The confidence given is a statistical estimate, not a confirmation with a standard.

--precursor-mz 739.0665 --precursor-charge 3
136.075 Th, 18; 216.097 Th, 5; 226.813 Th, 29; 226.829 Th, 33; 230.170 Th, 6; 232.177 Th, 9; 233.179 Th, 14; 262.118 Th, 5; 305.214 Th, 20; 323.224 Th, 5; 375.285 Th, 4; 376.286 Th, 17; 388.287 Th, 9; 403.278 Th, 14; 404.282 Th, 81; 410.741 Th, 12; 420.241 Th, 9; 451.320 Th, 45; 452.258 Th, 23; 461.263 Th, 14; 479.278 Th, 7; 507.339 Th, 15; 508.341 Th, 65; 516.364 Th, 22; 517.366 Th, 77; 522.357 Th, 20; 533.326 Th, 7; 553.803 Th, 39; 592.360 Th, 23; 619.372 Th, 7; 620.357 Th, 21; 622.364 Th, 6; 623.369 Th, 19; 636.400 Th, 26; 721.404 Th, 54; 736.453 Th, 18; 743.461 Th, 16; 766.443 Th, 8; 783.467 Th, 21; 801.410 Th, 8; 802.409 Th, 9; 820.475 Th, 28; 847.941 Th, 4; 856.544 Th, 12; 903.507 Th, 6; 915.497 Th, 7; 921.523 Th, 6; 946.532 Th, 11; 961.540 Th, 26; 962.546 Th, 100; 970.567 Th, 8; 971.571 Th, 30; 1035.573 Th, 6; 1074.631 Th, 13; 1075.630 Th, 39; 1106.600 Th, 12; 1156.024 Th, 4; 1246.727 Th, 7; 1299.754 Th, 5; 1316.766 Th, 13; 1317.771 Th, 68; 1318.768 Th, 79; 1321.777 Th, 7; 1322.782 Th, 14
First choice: (+304.21)-SSIEVTNAYYFNAK(+304.21)
P(correct): 0.99
Elemental formula: C89[13C]14H157N19[15N]4O30 | Precursor error: -1.9 ppm | Explained intensity: 24% | Bonds covered: 12 of 13 | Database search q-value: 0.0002 | Protein: histidine kinase (ntrY, Q6MIW0) | Residues whose order the peaks leave open: S1-S2
What each peak is: 136.08 = imm Y; 305.21 = whole tag; 451.32 = y1; 461.26 = b2-H2O; 479.28 = b2; 522.36 = y2; 592.36 = b3; 619.37 = y3-NH3; 636.40 = y3; 721.40 = b4; 766.44 = y4-NH3; 783.47 = y4; 820.48 = b5; 903.51 = b6-H2O; 921.52 = b6; 946.53 = y5; 1035.57 = b7; 1106.60 = b8

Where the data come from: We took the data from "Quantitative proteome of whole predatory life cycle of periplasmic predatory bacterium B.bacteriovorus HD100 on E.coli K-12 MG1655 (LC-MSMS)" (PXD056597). The origin of the sample is Bdellovibrio bacteriovorus HD100. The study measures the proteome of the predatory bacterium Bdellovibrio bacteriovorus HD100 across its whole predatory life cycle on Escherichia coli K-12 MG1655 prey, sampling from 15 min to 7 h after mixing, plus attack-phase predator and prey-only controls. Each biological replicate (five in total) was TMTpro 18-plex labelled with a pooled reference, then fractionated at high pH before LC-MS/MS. Experimental condition: strain: HD100 and K-12 MG1655; material: cell pellet; genotype: wild type; medium: Ca/HEPES buffer. Digestion was done with trypsin. The data come from Orbitrap Fusion Lumos.